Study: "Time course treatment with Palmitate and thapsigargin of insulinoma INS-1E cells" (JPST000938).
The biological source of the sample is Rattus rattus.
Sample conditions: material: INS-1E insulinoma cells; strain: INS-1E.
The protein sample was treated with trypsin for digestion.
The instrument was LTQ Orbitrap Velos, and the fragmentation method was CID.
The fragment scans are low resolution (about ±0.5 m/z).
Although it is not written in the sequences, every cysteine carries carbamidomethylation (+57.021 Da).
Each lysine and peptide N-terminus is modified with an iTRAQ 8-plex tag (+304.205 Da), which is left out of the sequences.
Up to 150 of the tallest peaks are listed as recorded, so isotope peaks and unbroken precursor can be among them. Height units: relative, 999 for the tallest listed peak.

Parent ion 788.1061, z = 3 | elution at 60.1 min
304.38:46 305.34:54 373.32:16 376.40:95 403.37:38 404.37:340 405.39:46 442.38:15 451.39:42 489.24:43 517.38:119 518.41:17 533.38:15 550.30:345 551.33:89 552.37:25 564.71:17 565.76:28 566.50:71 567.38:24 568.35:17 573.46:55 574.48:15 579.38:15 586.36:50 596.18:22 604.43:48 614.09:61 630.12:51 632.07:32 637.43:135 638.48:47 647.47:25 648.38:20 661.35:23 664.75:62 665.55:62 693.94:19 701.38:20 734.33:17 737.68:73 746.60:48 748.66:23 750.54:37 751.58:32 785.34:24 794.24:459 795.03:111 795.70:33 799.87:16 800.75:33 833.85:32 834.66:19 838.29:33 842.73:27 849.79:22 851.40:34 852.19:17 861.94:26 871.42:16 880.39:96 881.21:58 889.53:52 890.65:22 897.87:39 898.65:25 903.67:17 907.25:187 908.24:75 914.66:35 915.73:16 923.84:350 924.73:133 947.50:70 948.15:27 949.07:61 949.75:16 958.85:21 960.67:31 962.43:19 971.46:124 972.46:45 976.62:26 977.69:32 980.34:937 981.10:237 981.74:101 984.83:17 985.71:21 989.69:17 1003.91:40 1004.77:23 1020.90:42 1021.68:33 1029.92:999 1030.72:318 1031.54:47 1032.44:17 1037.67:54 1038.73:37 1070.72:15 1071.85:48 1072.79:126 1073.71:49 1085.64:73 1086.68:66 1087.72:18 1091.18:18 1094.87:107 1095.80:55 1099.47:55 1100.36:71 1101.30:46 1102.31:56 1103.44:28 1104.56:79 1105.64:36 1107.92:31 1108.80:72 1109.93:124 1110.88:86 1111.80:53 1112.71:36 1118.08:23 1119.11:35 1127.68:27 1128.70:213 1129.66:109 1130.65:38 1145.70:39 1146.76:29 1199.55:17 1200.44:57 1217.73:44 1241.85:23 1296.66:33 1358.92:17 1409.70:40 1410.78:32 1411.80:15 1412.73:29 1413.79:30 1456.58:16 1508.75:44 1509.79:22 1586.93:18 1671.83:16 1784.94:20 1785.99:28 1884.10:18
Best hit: VLSGDLSQLPAGVRDFVER
Estimated probability: 99%
Calculated monoisotopic mass: 2361.2959 Da | Mass error: +0.2 ppm | Share of listed intensity explained: 49% | Backbone bonds with an ion: 13 of 18 | Residues whose order the peaks leave open: P10-D15
Fragment matches: 376.40 a1, 403.37 y3, 404.37 b1, 405.39 b1 isotope, 517.38 b2, 518.41 b2 isotope, 550.30 y4, 551.33 y4 isotope, 573.46 y10++, 586.36 b3-H2O, 604.43 b3, 661.35 b4, 794.24 y14++, 880.39 y16++, 889.53 b6, 890.65 b6 isotope, 907.25 b15++, 923.84 y17++, 976.62 b7, 980.34 y18++, 1029.92 b17++, 1094.87 b18++, 1104.56 b8, 1105.64 b8 isotope, 1128.70 y10-NH3, 1129.66 y10-NH3 isotope, 1145.70 y10, 1146.76 y10 isotope, 1217.73 b9